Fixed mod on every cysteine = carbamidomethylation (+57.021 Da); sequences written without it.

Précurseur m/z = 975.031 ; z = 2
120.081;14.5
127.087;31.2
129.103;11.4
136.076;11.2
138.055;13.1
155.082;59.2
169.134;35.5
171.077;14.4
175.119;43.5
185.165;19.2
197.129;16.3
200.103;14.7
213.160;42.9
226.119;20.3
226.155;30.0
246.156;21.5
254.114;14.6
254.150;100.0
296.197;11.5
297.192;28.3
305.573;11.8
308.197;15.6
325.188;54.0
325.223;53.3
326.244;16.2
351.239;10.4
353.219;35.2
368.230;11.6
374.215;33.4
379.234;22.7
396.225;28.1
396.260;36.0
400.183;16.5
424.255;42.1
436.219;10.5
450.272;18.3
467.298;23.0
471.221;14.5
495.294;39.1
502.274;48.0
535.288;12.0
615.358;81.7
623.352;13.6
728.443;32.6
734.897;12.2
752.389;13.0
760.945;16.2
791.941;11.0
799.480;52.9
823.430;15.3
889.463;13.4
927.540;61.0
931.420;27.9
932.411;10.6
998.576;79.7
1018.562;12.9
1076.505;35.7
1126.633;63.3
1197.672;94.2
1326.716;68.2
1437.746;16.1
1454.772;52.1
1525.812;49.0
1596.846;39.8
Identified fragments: 175.119 y1; 246.156 y2; 374.215 y3; 502.274 y4; 615.358 y5; 728.443 y6; 799.480 y7; 927.540 y8; 998.576 y9; 1126.633 y10; 1197.672 y11; 1326.716 y12; 1454.772 y13; 1525.812 y14; 1596.846 y15; 155.082 b2; 254.150 b3; 353.219 b4; 424.255 b5; 495.294 b6; 623.352 b7; 752.389 b8; 823.430 b9; 1437.746 y13-NH3; 127.087 a2; 226.155 a3; 325.223 a4; 396.260 a5; 467.298 a6; 169.134 int PV-CO; 197.129 int PV; 200.103 int AQ; 296.197 int PVV; 400.183 int AAQE
Proposed peptide: GPVVAAQEAQAQAILQQAR (0.99)
Molecular formula: C83H141N27O27
Monoisotopic mass: 1948.0490 Da
Backbone bonds with an ion: 17 of 18
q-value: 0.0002
Protein match: Collagen alpha-2(XI) chain (Col11a2, Q64739)
Location: 464-482
Organism: Mus musculus
Precursor neutral mass: 1948.047 Da
Order not fixed by the main ion series: G1-P2

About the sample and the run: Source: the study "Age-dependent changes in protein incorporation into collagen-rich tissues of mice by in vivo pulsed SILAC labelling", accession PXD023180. Source species: Mus musculus. Sample details: treatment: pulsed SILAC heavy lysine diet. Protein digestion was performed with trypsin. Precursor fragmentation: HCD.